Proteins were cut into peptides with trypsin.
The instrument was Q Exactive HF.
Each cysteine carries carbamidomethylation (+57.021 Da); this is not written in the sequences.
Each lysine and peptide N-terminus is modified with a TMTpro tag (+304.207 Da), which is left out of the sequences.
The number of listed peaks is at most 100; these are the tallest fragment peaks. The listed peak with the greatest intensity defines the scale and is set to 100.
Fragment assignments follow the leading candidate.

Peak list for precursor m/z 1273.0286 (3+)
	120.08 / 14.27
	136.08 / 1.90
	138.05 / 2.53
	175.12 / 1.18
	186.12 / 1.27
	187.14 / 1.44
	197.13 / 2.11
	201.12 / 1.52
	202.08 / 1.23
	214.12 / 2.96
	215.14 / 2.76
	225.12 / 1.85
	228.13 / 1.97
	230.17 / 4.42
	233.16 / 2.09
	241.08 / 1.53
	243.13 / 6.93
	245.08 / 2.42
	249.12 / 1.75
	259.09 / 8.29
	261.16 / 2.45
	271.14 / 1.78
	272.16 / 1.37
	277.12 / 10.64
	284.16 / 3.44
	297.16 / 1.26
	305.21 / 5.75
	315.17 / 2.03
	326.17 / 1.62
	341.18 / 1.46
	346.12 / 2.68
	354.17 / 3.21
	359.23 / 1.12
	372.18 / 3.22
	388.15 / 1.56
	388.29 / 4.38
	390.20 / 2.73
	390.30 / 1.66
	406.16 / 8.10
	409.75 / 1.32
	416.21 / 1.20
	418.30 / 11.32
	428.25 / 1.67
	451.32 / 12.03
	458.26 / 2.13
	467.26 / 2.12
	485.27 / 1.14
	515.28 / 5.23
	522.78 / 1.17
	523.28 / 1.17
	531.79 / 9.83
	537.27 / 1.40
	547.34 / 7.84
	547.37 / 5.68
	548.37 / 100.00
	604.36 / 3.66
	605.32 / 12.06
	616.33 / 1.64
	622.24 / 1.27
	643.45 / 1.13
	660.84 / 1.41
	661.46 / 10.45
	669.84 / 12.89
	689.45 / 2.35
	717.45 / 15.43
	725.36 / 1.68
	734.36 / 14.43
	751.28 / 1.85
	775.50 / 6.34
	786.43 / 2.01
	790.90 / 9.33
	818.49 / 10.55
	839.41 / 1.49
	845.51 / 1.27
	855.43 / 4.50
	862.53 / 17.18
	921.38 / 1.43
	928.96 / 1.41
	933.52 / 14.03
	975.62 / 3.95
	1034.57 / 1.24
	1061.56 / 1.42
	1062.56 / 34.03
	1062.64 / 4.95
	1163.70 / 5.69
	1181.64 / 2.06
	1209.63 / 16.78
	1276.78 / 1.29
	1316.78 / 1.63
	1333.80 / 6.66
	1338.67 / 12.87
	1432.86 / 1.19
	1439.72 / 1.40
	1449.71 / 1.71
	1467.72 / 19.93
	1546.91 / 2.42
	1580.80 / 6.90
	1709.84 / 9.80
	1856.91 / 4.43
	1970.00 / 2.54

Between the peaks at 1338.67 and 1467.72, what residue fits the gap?
Subtraction gives 129.05, which matches the residue mass of glutamate (E) (129.04).

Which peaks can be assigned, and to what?
548.37 is y2; 1062.56 is b7; 1467.72 is b10; 862.53 is y5; 1209.63 is b8; 717.45 is b4; 120.08 is imm(F); 933.52 is b6; 1338.67 is b9; 451.32 is y1; 418.30 is b1; 277.12 is internal EF; 818.49 is b5; 661.46 is y3; 1709.84 is b12; 259.09 is internal EE; 406.16 is internal EFE; 547.34 is b2; 243.13 is internal EL; 1580.80 is b11; 1333.80 is y10; 775.50 is y4; 305.21 is cleaved tag; 1163.70 is y8; 1062.64 is y7; 1856.91 is b13; 975.62 is y6; 604.36 is b3; 372.18 is internal EEL; 354.17 is internal EEL-H2O; 214.12 is internal NV; 215.14 is internal LT; 390.20 is internal LEF; 346.12 is internal TDE; 1970.00 is b14; 261.16 is internal FL; 245.08 is internal DE; 1546.91 is y12; 689.45 is a4; 197.13 is internal LT-H2O; 233.16 is internal FL-CO; 1181.64 is a8; 315.17 is internal ISN; 228.13 is internal IN; 225.12 is internal EL-H2O; 271.14 is internal NVG; 249.12 is internal EF-CO; 1449.71 is b10-H2O; 428.25 is internal TINV; 390.30 is a1; 1316.78 is y10-NH3; 388.15 is internal EFE-H2O; 241.08 is internal EE-H2O; 201.12 is internal LS; 187.14 is internal LT-CO; 1439.72 is a10; 272.16 is internal GLT; 1276.78 is y9; 186.12 is internal NV-CO; 845.51 is y5-NH3; 297.16 is internal ISN-H2O; 1034.57 is a7; 202.08 is internal SN; 416.21 is internal STIN; 1432.86 is y11; 643.45 is y3-H2O

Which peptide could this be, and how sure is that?
IEGLTDEFEELEFLSTINVGLTSISNLPK, probability 99%

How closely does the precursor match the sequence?
The m/z should be 1273.0267 in theory, so the error is +1.5 ppm.